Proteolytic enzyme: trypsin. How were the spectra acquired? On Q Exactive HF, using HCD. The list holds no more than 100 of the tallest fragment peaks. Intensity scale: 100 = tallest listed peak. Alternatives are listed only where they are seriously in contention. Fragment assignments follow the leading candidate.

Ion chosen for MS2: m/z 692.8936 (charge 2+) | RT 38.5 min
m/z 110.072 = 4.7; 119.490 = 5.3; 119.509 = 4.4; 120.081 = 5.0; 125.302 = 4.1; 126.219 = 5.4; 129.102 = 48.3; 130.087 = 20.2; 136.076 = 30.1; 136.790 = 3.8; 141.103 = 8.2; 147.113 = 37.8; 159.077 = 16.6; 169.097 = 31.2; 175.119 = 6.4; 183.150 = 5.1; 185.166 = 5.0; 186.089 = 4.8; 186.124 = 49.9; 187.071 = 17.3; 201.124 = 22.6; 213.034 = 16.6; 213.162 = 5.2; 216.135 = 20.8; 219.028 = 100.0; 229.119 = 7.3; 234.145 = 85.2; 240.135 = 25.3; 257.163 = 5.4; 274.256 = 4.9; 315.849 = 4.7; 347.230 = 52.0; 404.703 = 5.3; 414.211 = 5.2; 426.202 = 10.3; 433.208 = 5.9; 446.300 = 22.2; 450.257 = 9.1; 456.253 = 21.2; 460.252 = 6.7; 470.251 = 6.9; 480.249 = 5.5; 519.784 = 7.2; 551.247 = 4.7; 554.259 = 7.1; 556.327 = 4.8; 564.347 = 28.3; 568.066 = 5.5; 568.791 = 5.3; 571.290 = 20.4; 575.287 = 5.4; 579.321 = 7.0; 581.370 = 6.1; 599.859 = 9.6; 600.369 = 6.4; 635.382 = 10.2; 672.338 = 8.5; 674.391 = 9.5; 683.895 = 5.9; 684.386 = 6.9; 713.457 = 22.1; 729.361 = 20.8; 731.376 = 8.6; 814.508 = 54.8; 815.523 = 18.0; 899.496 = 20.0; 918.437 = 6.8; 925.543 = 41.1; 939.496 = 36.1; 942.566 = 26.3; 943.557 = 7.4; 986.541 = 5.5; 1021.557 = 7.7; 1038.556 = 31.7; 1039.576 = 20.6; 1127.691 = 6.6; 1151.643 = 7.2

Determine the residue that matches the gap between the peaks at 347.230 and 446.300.
The two peaks differ by 99.070; this matches valine (V), residue mass 99.068.

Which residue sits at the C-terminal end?
K, that is, lysine.

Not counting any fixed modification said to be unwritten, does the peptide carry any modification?
Yes, specifically carbamidomethylation on K4.

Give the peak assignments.
129.102 = y(1)-H2O+ | 130.087 = y(1)-NH3+ | 147.113 = y(1)+ | 159.077 = a(2)+ | 185.166 = IV-CO internal | 187.071 = b(2)+ | 201.124 = IS internal | 213.162 = IV internal | 216.135 = y(2)-H2O+ | 234.145 = y(2)+ | 257.163 = AK[Carbamidomethyl] internal | 347.230 = y(3)+ | 404.703 = b(8)-H2O++ | 426.202 = b(4)-NH3+ | 446.300 = y(4)+ | 470.251 = b(9)++ | 519.784 = b(10)++ | 554.259 = b(5)-NH3+ | 564.347 = y(10)++ | 571.290 = b(5)+ | 599.859 = y(11)++ | 635.382 = y(12)++ | 672.338 = b(6)+ | 683.895 = precursor-H2O++ | 684.386 = precursor-NH3++ | 713.457 = y(7)+ | 729.361 = b(7)+ | 814.508 = y(8)+ | 925.543 = y(9)-NH3+ | 939.496 = b(9)+ | 942.566 = y(9)+ | 1038.556 = b(10)+ | 1127.691 = y(10)+ | 1151.643 = b(11)+

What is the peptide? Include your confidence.
DAAK[Carbamidomethyl]QTGPIVISK
Posterior probability: 90%